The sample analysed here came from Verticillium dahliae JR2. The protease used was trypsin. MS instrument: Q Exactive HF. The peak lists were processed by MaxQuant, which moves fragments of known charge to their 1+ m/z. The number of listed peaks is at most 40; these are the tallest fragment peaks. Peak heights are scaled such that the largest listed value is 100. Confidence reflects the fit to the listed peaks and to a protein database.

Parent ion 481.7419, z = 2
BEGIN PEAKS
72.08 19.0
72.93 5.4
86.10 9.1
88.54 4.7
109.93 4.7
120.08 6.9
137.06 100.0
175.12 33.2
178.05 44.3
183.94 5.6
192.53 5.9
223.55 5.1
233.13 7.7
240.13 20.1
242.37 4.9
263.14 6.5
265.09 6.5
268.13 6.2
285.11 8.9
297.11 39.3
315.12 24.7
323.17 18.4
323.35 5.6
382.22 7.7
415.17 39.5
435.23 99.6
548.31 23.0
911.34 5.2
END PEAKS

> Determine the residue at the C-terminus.
It is arginine (R).

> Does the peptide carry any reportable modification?
Yes. To report: cyclisation to pyroglutamate on the N-terminus and oxidation on M4.

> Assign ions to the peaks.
{"immonium V": 72.08, "immonium L/I": 86.10, "y1": 175.12, "a3": 240.13, "b3": 268.13, "b4": 415.17, "y3": 435.23, "y4": 548.31}

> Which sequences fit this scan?
(pyro)-QGVM(ox)LPYR (confidence 0.98)

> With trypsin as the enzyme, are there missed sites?
None present.